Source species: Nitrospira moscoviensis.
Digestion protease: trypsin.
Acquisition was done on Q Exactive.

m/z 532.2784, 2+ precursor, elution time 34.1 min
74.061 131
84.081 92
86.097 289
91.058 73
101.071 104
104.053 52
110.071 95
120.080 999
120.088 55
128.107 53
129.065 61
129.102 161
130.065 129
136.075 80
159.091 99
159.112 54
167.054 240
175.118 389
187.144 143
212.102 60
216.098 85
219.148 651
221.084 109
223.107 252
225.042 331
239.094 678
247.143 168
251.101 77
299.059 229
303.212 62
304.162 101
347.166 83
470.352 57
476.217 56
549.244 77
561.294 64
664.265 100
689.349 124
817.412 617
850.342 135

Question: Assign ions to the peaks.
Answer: 175.12 y1 +R, 347.17 y3 +GD, 561.29 y5 +TL, 689.35 y6 +Q, 817.41 y8 +GA, 247.14 b2 +FV, 304.16 b3 +G, 219.15 a2, 129.07 int(GA), 74.06 imm(T), 86.10 imm(L/I), 101.07 imm(Q), 120.08 imm(F)

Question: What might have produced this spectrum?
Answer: FVGAQTLGDR (secure, 99%)

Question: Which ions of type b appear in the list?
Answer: b2 and b3.

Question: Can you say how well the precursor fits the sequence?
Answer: The mass error is -3.3 ppm, as the calculated m/z is 532.2802.